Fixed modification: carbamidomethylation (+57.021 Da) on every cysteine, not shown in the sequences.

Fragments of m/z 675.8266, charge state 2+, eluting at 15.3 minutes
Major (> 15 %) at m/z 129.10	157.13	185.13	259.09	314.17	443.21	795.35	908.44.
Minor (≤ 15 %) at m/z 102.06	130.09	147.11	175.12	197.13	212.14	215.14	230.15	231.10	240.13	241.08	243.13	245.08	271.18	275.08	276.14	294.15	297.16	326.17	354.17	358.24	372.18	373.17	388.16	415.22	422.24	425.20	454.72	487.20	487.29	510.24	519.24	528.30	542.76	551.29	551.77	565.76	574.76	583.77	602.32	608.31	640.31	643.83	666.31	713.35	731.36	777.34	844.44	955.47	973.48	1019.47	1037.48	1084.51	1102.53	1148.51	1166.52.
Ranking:
1. ALEEIEDEKM[Oxidation]K	99%
Chemical formula: C56H95N13O23S
Precursor error: +0.1 ppm
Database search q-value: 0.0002
Protein match: Biotin and thiamin synthesis associated (Cthe_0654, A3DD60)
Organism: Acetivibrio thermocellus
Observed mass: 1349.639 Da
Residues whose order the peaks leave open: none
Identified fragments: a2 (157.13), b2 (185.13), internal EE (259.09), y1-18 (129.10), y6 (795.35), b3 (314.17), b4 (443.21), y7 (908.44), y9 (1166.52), y2 (294.15), imm E (102.06), y9-64 (1102.53), y6-64 (731.36), y8 (1037.48), internal LE (243.13), y7-64 (844.44), y5 (666.31), y9-18^2+ (574.76), y9^2+ (583.77), internal LEE (372.18), y4 (551.29), y8-64 (973.48), y1 (147.11), internal LE-28 (215.14), y3 (422.24), internal EE-18 (241.08), p-64^2+ (643.83), internal EE-28 (231.10), y5-64 (602.32), y4-64 (487.29), y6-18 (777.34), y8-18 (1019.47), y1-17 (130.09), y10^2+ (640.31), internal LEE-18 (354.17), y3-64 (358.24), y2-64 (230.15), y8-18^2+ (510.24), y7^2+ (454.72), a4 (415.22), y9-18 (1148.51), y9-64^2+ (551.77), y8^2+ (519.24), b4-18 (425.20), y10-64^2+ (608.31), internal ED (245.08), y2-18 (276.14), internal DEK (373.17), internal EIED (487.20)

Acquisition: Sample conditions: organism: SEM1b microbial consortium (Ruminiclostridium thermocellum, Coprothermobacter proteolyticus, Methanothermobacter thermautotrophicus and others); material: cells from culture; medium: spruce cellulose medium; time: 23 h. Peptides were generated by digestion with trypsin. Acquired on Q Exactive with HCD.